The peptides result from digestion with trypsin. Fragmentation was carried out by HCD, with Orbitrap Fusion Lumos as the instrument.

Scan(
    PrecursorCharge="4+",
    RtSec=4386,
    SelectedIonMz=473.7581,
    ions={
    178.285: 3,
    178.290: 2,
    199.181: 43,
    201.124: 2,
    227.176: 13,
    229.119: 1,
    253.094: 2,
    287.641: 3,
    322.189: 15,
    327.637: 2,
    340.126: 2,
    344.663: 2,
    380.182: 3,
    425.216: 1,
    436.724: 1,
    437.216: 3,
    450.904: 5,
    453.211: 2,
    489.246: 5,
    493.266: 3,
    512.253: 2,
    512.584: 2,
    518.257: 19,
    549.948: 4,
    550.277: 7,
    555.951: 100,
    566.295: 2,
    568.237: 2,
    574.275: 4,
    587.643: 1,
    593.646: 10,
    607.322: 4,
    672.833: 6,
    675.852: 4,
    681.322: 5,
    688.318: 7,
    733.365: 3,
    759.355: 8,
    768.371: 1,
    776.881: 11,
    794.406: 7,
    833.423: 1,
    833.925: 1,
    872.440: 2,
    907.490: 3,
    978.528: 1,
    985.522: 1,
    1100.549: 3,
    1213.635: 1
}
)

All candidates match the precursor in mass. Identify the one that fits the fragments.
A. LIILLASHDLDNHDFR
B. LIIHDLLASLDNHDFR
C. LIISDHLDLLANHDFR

Result: C, LIISDHLDLLANHDFR.

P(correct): 99%
Fragment annotation:
ion	m/z
a2	199.18
int. IS	201.12
b2	227.18
int. LD	229.12
int. DH	253.09
y4++	287.64
y2	322.19
int. SDH	340.13
y5++	344.66
y6++	380.18
y7++	436.72
y3	437.22
y11+++	450.90
int. ISDH	453.21
y12+++	489.25
y8++	493.27
y13+++	518.26
y14+++	555.95
y4	574.28
y15+++	593.65
y10++	607.32
y11++	675.85
y5	688.32
y12++	733.37
y6	759.36
y13-NH3++	768.37
y13++	776.88
y14++	833.42
y14++ M+1	833.93
y7	872.44
b8	907.49
y8	985.52
y9	1100.55
y10	1213.64